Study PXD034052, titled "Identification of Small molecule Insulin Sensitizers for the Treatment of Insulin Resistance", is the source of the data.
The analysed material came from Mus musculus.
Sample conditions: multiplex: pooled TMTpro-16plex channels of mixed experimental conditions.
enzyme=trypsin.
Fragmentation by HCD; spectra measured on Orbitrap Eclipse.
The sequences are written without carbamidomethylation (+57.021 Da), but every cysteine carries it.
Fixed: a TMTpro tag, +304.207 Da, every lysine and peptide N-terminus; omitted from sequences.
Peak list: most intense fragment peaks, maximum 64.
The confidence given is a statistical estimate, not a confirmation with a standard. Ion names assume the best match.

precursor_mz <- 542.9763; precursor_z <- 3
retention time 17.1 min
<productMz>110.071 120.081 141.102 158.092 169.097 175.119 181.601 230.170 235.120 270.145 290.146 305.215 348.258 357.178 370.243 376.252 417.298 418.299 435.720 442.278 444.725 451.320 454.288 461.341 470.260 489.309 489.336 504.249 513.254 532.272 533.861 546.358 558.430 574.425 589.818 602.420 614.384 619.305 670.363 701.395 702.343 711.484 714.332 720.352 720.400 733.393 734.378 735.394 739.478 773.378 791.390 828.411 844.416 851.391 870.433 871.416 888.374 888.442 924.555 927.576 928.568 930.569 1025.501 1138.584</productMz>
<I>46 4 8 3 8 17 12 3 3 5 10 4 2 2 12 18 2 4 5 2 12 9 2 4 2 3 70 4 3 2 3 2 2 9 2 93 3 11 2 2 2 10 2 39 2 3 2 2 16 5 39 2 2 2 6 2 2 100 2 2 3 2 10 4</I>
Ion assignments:
mz,ion
110.071,immonium H
141.102,PA-CO internal
158.092,y1-NH3
169.097,PA internal
175.119,y1
235.120,HP internal
270.145,PAT internal
290.146,y2
305.215,whole tag
348.258,a1
357.178,PATS internal
370.243,b4^2+
376.252,b1
435.720,y8-H2O^2+
444.725,y8^2+
454.288,b6^2+
461.341,a2
470.260,PATSL internal
489.336,b2
504.249,y9-H2O^2+
513.254,y9^2+
532.272,y4
574.425,a3
602.420,b3
619.305,y5
702.343,y6-H2O
711.484,a4
720.352,y6
739.478,b4
773.378,y7-H2O
791.390,y7
870.433,y8-H2O
871.416,y8-NH3
888.442,y8
1025.501,y9
1138.584,y10
Proposed sequence: ALIHPATSLEDR
Probability correct: 99%
Modifications: only the fixed ones; Chemical formula: C65[13C]7H120N18[15N]2O22; Calculated mass: 1625.9062 Da; Explained intensity: 88%; Backbone bonds with an ion: 10 of 11; Neutral mass: 1625.907 Da; Specificity: one end was not made by the enzyme